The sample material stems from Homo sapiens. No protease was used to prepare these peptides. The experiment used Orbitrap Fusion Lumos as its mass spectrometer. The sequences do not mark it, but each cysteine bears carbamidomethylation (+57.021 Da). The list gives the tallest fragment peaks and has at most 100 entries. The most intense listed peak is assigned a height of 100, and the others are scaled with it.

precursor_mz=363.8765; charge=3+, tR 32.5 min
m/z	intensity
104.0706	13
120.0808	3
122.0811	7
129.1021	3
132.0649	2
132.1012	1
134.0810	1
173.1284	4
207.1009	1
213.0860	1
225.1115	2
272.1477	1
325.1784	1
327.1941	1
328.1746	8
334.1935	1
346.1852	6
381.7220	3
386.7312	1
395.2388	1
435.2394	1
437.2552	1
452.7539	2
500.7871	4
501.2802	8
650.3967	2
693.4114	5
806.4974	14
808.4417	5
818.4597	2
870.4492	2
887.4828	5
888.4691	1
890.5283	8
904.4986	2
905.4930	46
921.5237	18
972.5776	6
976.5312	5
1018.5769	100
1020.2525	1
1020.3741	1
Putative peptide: APDRKRFSL
Confidence: 0.99
PTMs: none; Explained intensity: 52%; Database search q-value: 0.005; Measured neutral mass: 1088.608 Da; Order not fixed by the main ion series: K5-S8
Annotated peaks:
120.0808  imm. F
132.1012  y(1)
213.0860  PD internal
395.2388  y(6)-NH3(2+)
452.7539  y(7)-NH3(2+)
500.7871  y(8)-H2O(2+)
501.2802  y(8)-NH3(2+)
650.3967  y(5)
806.4974  y(6)
904.4986  y(7)-NH3
921.5237  y(7)
1018.5769  y(8)